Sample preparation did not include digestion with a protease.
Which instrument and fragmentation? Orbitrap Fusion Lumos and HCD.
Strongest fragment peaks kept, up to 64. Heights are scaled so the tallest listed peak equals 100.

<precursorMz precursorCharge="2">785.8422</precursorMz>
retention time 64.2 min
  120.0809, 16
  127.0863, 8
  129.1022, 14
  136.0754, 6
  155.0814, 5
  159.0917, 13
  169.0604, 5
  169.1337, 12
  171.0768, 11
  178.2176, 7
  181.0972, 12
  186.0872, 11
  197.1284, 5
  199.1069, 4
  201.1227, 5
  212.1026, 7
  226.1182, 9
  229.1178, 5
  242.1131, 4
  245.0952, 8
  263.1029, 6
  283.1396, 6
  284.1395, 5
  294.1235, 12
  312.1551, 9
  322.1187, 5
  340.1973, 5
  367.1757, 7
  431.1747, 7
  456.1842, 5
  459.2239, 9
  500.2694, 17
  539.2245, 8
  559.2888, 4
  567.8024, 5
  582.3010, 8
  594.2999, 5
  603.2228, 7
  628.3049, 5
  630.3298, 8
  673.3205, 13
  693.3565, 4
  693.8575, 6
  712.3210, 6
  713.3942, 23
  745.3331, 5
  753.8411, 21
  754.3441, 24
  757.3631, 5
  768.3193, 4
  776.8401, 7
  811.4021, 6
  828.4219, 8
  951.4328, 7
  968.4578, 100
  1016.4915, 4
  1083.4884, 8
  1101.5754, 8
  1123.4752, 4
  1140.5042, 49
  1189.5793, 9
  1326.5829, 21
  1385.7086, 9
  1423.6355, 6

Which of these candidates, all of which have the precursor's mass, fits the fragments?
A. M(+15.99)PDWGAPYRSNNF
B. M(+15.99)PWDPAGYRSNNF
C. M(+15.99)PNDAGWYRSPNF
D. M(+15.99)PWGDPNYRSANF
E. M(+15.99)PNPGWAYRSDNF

Candidate D. b and y ions that find a matching peak: 6 for A, 6 for B, 4 for C, 11 for D and 5 for E.

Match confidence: almost certain
Assignments: immonium F 120.08, immonium Y 136.08, immonium W 159.09, b2-CH4SO 181.10, int AN 186.09, int PN 212.10, b2 245.10, y2-NH3 263.10, int PW 284.14, b3-CH4SO 367.18, b3 431.17, int PWGD 456.18, b5-CH4SO 539.22, y5 594.30, b5 603.22, y12^2+ 712.32, precursor-CH4SO^2+ 753.84, precursor-CH4SO^2+ iso1 754.34, y6 757.36, precursor-H2O^2+ 776.84, y8-NH3 951.43, y8 968.46, y9 1083.49, y10-NH3 1123.48, y10 1140.50, y11 1326.58, y12 1423.64